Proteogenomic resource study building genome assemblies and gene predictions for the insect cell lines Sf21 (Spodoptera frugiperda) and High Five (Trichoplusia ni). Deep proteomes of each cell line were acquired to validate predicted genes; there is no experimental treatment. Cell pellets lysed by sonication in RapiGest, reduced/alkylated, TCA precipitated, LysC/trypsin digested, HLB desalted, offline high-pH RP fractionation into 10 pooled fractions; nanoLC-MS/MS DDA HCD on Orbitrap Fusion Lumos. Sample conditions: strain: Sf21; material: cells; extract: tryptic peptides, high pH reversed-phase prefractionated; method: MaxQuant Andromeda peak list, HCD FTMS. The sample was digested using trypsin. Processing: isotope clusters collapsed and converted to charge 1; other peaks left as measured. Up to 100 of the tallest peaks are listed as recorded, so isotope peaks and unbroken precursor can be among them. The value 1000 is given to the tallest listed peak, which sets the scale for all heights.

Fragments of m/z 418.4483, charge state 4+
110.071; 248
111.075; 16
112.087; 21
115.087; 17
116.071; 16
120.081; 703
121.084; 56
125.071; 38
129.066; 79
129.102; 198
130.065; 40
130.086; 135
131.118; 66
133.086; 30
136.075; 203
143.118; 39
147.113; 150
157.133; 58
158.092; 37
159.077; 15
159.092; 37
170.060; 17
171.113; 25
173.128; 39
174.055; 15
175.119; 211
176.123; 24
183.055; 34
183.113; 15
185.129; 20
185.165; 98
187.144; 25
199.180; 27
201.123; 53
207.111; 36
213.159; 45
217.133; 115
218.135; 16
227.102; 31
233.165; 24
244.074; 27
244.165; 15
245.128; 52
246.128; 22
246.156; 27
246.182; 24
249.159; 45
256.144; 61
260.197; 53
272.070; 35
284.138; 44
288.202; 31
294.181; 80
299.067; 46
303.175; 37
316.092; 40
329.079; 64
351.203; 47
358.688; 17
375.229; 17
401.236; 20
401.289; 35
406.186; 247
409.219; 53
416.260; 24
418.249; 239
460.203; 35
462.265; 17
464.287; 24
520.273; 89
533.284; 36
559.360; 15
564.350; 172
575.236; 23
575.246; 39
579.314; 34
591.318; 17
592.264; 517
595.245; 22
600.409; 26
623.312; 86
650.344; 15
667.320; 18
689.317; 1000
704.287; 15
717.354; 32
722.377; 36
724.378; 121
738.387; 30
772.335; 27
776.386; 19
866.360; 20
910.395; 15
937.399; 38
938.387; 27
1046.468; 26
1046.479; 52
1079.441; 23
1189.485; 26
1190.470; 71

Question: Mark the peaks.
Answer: y1 147.11, y2 294.18, y3 351.20, y4 464.29, y5 579.31, y6++ 358.69, b4 592.26, y1-H2O 129.10, y1-NH3 130.09, b2-NH3 272.07, b4-NH3 575.24, b5-NH3 704.29, b6-H2O 866.36, b7-H2O 937.40, b7-NH3 938.39, b9-H2O 1189.49, b9-NH3 1190.47, b9-H2O++ 595.25, IG-CO internal 143.12, IG internal 171.11, imm(H) 110.07, imm(R-NH3) 112.09, imm(F) 120.08, imm(Y) 136.08, imm(H) iso1 111.08, imm(F) iso1 121.08

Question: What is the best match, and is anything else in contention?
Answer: QC[+57.0215]FREYAHDIGFK
Reliability: confident
Also possible: none

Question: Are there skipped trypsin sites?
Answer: The count is 1, after R4.

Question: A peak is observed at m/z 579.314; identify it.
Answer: Assignment for m/z 579.314: y5, i.e. the last 5 residues (DIGFK), charge 1+.